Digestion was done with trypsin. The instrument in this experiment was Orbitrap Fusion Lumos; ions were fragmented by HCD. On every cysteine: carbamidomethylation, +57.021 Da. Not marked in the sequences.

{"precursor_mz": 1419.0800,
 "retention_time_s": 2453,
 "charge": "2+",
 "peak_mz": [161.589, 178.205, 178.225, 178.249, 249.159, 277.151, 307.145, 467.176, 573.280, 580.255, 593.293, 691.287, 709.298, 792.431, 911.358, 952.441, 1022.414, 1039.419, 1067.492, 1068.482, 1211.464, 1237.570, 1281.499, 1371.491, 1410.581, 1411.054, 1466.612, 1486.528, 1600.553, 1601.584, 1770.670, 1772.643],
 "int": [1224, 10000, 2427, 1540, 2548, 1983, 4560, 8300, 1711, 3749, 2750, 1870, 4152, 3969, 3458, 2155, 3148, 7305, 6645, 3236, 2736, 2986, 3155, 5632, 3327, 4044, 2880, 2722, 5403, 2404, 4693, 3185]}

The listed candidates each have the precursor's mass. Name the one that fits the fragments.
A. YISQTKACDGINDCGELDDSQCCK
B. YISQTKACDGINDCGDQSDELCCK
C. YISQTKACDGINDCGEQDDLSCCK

Select B (YISQTKACDGINDCGDQSDELCCK). Tally of matched b and y ions: 13 for A, 17 for B and 13 for C.

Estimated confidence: 99%
Fragment ions: y2 (307.145) | y3 (467.176) | y4 (580.255) | y5 (709.298) | y7 (911.358) | y8 (1039.419) | y10 (1211.464) | y11 (1371.491) | y12 (1486.528) | y13 (1600.553) | y15 (1770.670) | b2 (277.151) | b5 (593.293) | b7 (792.431) | b8 (952.441) | b9 (1067.492) | b11 (1237.570) | y5-H2O (691.287) | a2 (249.159) | precursor-NH3²⁺ (1410.581)